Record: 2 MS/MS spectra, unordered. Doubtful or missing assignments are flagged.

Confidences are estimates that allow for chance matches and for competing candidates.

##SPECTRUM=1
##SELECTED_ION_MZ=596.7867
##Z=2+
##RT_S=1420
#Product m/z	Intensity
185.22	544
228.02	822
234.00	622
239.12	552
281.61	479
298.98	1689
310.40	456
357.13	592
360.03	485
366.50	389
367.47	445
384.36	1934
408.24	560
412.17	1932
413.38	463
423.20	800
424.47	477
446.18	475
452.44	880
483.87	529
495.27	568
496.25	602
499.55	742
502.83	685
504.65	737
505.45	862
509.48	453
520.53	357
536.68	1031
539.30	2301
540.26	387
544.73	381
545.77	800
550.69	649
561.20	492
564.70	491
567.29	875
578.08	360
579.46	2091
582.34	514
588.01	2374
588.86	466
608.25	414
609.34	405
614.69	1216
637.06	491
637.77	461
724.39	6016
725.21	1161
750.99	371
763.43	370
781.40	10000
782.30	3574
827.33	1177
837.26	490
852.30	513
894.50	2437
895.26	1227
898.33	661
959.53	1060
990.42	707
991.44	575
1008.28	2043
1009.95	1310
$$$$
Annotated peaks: 724.39 is y6 | 781.40 is y7 | 894.50 is y8 | 185.22 is b2 | 959.53 is b9 | 446.18 is y4-NH3 | 763.43 is y7-H2O | 990.42 is y9-H2O | 539.30 is b6-NH3 | 384.36 is a4 | 588.01 is prec-H2O++ | 540.26 is b6-NH3 iso1 | 725.21 is y6 iso1 | 782.30 is y7 iso1
First choice: IANLGSC[+71.0371]NDSK [good, 90%]
From protein: Protein S100-A14 (S100A14, Q9HCY8)
Protein's organism: Homo sapiens

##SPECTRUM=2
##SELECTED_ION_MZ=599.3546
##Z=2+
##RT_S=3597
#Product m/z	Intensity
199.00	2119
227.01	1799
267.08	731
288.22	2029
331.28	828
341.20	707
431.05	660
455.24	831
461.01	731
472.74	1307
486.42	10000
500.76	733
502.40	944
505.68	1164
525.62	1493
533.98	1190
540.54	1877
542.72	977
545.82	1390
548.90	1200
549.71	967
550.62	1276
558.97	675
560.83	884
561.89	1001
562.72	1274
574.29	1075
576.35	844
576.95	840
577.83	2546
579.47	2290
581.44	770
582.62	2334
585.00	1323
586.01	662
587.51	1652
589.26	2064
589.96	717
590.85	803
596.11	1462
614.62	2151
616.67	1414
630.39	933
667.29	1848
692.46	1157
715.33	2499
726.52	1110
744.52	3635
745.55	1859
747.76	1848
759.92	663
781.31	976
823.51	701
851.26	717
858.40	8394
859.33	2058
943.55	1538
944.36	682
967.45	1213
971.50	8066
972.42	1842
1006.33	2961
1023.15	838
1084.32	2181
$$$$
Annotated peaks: none made
First choice: unknown

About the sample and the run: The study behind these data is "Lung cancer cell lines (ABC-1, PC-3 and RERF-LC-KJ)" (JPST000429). The origin of the sample is Homo sapiens. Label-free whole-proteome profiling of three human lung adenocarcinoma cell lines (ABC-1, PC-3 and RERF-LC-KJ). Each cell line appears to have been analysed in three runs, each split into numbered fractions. Protease: trypsin. Spectra were recorded on LTQ Orbitrap using CID fragmentation. Low-resolution MS/MS; allow 0.5 m/z on fragment masses.